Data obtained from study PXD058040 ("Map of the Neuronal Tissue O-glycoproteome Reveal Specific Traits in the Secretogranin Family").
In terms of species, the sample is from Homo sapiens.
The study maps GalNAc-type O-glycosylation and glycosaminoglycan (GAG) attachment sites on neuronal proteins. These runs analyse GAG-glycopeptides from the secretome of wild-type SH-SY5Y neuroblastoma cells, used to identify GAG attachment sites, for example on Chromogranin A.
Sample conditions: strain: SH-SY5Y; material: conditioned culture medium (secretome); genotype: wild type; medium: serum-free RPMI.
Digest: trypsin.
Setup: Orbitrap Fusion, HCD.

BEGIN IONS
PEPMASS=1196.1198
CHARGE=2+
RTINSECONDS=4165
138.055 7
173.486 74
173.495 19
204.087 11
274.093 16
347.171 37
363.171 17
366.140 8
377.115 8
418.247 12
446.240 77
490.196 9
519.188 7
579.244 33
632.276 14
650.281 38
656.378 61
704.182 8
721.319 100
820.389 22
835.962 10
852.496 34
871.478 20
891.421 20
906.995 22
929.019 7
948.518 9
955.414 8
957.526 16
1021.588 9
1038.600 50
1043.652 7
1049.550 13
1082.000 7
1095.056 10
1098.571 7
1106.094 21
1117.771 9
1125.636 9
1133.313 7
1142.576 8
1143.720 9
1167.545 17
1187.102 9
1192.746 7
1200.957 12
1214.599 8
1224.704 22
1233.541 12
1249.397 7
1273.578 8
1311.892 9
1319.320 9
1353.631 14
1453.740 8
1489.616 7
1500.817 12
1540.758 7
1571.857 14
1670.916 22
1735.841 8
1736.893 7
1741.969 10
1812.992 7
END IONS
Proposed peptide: AQFVPLPVSVSVEFAVAATDC(cam)IA
Probability: 0.99
Modifications: carbamidomethylation on C21
Precursor error: +2.5 ppm
Share of listed intensity explained: 60%
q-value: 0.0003
From protein: Alpha-2-HS-glycoprotein (AHSG, P12763)
Observed mass: 2390.225 Da
Cleavage: one end was not made by the enzyme
Residues the ladder does not order: A1-F3, P5-L6, P7-V8, S9-V10, E13-F14, T19-D20, C21-A23
Fragment annotation: 347.171 b(3); 363.171 y(3); 377.115 int. TDC(cam); 418.247 a(4); 446.240 b(4); 490.196 int. TDC(cam)I; 579.244 y(5); 632.276 y(6)-H2O; 650.281 y(6); 656.378 b(6); 721.319 y(7); 820.389 y(8); 852.496 b(8); 891.421 y(9); 1038.600 b(10); 1125.636 b(11); 1167.545 y(11); 1187.102 precursor-H2O++; 1224.704 b(12); 1353.631 y(13); 1500.817 b(14); 1571.857 b(15); 1670.916 b(16); 1735.841 y(17); 1741.969 b(17); 1812.992 b(18)